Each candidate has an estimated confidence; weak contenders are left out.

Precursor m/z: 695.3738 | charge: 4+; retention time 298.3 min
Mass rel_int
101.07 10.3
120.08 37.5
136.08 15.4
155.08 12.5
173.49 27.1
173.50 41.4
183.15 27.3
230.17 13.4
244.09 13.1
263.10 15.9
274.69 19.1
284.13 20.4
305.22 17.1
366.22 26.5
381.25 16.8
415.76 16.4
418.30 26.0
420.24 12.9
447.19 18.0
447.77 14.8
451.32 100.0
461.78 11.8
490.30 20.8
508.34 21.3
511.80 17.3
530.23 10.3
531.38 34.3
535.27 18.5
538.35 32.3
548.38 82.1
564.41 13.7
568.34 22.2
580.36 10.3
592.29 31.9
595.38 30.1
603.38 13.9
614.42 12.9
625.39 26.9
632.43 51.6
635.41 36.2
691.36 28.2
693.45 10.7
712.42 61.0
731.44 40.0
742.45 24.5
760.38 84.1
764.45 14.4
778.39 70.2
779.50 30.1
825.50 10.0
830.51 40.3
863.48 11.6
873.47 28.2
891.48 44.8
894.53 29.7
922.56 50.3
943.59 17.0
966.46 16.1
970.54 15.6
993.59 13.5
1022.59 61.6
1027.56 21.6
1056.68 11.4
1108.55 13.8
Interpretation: (tmtpro)-DDGVSIPGEYTSFLAPISSSK(tmtpro)
Certainty: firm
Lower-ranked matches: -
PTMs: a TMTpro tag on the N-terminus and a TMTpro tag on K21
Protein: Protein arginine N-methyltransferase 5 (Prmt5, Q8CIG8)
Protein positions: 459-479
Taxon: Mus musculus
Observed mass: 2777.466 Da
Residues the ladder does not order: P7-L14
Fragment matches: 120.08 imm F, 136.08 imm Y, 284.13 int(PGE), 305.22 intact tag, 420.24 b1, 447.19 int(PGEY), 451.32 y1, 461.78 y6 2+, 535.27 b2, 538.35 y2, 592.29 b3, 625.39 y3, 691.36 b4, 712.42 y4, 760.38 b5-H2O, 778.39 b5, 825.50 y5, 863.48 a6, 873.47 b6-H2O, 891.48 b6, 922.56 y6, 993.59 y7
Probable co-eluting peptide: (tmtpro)-ILTFDQLALESPK(tmtpro), charge 3, m/z 695.08; its peaks: 531.38 b2, 548.38 y2, 632.43 b3, 635.41 y3, 764.45 y4, 779.50 b4, 894.53 b5, 1022.59 b6

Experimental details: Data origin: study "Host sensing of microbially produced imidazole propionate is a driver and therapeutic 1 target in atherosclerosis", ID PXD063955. Material from Mus musculus was analysed. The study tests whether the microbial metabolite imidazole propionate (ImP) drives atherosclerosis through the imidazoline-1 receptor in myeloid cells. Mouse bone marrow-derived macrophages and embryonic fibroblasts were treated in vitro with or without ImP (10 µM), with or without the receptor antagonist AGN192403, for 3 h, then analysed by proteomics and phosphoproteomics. The peptides come from proteins digested with trypsin. Spectra were acquired by HCD fragmentation; the instrument was Orbitrap Fusion.